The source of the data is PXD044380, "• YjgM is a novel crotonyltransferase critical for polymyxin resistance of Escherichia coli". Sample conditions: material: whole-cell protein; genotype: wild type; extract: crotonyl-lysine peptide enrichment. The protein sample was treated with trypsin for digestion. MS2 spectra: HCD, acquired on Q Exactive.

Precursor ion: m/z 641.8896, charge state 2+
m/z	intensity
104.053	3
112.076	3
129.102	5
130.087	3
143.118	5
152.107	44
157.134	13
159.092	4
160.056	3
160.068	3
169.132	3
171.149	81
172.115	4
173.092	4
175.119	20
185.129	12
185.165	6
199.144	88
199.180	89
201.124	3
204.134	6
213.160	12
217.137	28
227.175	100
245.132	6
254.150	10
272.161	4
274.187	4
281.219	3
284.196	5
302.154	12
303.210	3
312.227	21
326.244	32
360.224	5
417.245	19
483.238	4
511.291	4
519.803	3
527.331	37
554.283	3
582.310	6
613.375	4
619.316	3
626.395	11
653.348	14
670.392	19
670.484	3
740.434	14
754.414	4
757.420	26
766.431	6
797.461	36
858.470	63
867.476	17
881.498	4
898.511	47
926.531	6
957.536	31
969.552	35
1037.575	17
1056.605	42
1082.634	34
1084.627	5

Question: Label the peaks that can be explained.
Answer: 204.13 y2+ | 360.22 y4+ | 417.25 y5+ | 670.39 y7+ | 757.42 y8+ | 858.47 y9+ | 957.54 y10+ | 1056.61 y11+ | 227.18 b2+ | 326.24 b3+ | 129.10 y1-H2O+ | 130.09 y1-NH3+ | 519.80 y11-H2O++ | 199.18 a2+ | 312.23 int IVV

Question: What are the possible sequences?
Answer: IIVVTSGK[+68.0262]GGVGK (confident)

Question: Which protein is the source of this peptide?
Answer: Septum site-determining protein MinD (minD, P0AEZ5), residues 4 to 16.

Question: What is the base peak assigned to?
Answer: The ion b2+ accounts for m/z 227.175: the first 2 residues (II), charge 1+.